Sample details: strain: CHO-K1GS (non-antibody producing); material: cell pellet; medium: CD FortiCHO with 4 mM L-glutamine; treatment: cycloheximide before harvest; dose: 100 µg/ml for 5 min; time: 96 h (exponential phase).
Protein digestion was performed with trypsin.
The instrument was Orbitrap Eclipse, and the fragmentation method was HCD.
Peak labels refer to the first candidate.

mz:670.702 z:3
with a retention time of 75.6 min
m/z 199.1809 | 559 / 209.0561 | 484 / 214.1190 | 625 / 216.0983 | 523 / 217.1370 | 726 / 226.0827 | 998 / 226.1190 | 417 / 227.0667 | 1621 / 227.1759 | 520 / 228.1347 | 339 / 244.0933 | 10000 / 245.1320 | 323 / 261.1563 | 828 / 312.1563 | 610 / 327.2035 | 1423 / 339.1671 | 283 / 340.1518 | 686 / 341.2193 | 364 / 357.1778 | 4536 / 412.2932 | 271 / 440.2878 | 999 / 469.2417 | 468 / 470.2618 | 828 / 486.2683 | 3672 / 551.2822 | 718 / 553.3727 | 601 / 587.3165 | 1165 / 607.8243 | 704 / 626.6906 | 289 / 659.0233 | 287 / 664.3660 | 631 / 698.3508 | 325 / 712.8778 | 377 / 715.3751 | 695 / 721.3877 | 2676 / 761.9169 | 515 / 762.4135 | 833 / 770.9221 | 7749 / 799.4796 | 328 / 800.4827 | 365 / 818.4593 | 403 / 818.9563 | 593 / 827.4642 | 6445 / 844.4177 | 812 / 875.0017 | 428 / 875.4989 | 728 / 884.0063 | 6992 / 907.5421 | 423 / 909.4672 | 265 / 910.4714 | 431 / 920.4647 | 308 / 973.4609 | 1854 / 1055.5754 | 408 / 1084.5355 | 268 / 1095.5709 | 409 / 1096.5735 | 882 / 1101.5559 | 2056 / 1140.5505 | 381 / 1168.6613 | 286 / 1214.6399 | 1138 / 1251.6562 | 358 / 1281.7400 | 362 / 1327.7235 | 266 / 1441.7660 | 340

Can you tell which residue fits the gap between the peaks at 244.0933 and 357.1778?
They sit 113.0845 apart, and that matches leucine or isoleucine (L/I) (residue mass 113.0841).

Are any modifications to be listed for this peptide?
Modifications to report: none.

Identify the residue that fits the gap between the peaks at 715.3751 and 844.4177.
The gap comes to 129.0426. The residue that fits is glutamate (E), residue mass 129.0426.

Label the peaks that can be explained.
261.1563: y2 +NK, 486.2683: y4 +PQ, 587.3165: y5 +T, 715.3751: y6 +Q, 844.4177: y7 +E, 973.4609: y8 +E, 1101.5559: y9 +K, 551.2822: y9^2+, 1214.6399: y10 +L, 607.8243: y10^2+, 1327.7235: y11 +L, 664.3660: y11^2+, 1441.7660: y12 +N, 721.3877: y12^2+, 770.9221: y13^2+ +V, 827.4642: y14^2+ +I, 884.0063: y15^2+ +L, 244.0933: b2 +DQ, 357.1778: b3 +L, 470.2618: b4 +I, 469.2417: y4-17, 698.3508: y6-17, 1084.5355: y9-17, 712.8778: y12-17^2+, 761.9169: y13-18^2+, 762.4135: y13-17^2+, 818.4593: y14-18^2+, 818.9563: y14-17^2+, 875.0017: y15-18^2+, 875.4989: y15-17^2+, 226.0827: b2-18, 227.0667: b2-17, 339.1671: b3-18, 340.1518: b3-17, 216.0983: a2, 199.1809: internal-LI-28, 214.1190: internal-VN, 226.1190: internal-PQ, 227.1759: internal-LI, 228.1347: internal-NL, 327.2035: internal-IVN, 341.2193: internal-NLL, 440.2878: internal-LIVN

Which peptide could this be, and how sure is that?
DQLIVNLLKEEQTPQNK, 0.99

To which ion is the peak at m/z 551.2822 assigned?
It is y9^2+ at m/z 551.2822: the last 9 residues (KEEQTPQNK), charge 2+.

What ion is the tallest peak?
m/z 244.0933 represents b2, namely the first 2 residues (DQ), charge 1+.